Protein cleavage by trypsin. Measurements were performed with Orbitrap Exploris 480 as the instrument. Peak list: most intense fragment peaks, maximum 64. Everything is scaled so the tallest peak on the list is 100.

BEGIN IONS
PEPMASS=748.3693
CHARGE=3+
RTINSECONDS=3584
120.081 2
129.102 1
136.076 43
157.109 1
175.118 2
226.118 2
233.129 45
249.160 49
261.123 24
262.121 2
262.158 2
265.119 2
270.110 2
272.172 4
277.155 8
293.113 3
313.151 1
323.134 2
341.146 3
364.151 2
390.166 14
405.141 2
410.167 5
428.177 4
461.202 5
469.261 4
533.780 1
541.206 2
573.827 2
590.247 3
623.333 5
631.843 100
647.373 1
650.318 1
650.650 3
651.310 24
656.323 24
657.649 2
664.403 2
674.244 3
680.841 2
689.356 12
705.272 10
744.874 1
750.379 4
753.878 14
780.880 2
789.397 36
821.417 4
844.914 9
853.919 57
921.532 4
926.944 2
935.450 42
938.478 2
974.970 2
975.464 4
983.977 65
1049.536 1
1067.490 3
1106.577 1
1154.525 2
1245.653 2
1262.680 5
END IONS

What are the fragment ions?
136.076 imm(Y), 157.109 y1-H2O+, 175.118 y1+, 233.129 int PY-CO, 249.160 a2+, 261.123 int PY, 265.119 int YE-CO, 272.172 y2+, 277.155 b2+, 293.113 int YE, 364.151 int YEA, 390.166 int PYE, 461.202 int PYEA, 469.261 y7++, 533.780 y8++, 590.247 int PYEAE, 623.333 y10-NH3++, 631.843 y10++, 647.373 y5-NH3+, 656.323 y16+++, 664.403 y5+, 680.841 y11-NH3++, 689.356 y11++, 705.272 int PYEAED, 744.874 y12-H2O++, 753.878 y12++, 780.880 y13-NH3++, 789.397 y13++, 844.914 y14-H2O++, 853.919 y14++, 926.944 y15-NH3++, 935.450 y15++, 974.970 y16-H2O++, 975.464 y16-NH3++, 983.977 y16++, 1049.536 y8-NH3+, 1245.653 y10-NH3+, 1262.680 y10+

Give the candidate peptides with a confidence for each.
* YIPYEAEDPVEC(+57.02)LHVRPR (confidence 0.99)